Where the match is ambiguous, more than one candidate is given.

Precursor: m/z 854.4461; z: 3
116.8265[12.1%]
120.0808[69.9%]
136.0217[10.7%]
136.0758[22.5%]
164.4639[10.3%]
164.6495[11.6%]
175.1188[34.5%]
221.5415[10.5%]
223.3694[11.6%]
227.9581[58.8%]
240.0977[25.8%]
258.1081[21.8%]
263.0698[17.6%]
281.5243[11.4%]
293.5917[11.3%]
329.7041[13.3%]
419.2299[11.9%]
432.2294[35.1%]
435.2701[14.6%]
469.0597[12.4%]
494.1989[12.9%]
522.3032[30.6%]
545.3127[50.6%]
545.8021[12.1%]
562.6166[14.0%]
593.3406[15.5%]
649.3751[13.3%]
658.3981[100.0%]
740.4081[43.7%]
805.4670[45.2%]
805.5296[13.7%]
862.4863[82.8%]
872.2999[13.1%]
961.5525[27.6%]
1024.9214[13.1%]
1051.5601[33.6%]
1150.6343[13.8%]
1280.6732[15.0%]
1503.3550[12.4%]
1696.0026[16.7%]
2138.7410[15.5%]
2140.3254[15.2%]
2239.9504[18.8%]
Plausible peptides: {"[+229.1629]-SDLLFGVEQEVDM[+15.9949]IFASFIR": "99%"}
Formula: C114[13C]4H182N25[15N]O35S
Precursor error: +3.1 ppm
Intensity explained: 63%
Bonds covered: 11 of 19
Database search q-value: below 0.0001
Source protein: Pyruvate kinase (Pyk, O62619)
Organism: Drosophila melanogaster
Precursor neutral mass: 2560.316 Da
Residues whose order the peaks leave open: S1-D2, E8-I14, F18-I19
Marked peaks:
mz,ion
658.40,b4
862.49,b6
120.08,immonium F
545.31,b3
805.47,b5
740.41,y6
432.23,b2
175.12,y1
1051.56,y9-CH4SO
522.30,y4
961.55,b7
240.10,internal-EQ-H2O
258.11,internal-EQ
263.07,internal-DM[+15.9949]
593.34,y5
435.27,y3
419.23,internal-IFAS

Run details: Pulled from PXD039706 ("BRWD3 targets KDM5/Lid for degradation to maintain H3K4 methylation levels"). Material from Drosophila melanogaster was analysed. Conditions of this sample: material: embryos; time: 18-24 h after egg laying; extract: anti-HA immunoprecipitation; mixed conditions: BRWD3-HA IP and Oregon-R control IP, 3 replicates each. The peptides result from digestion with trypsin. Instrument: Orbitrap Fusion, HCD.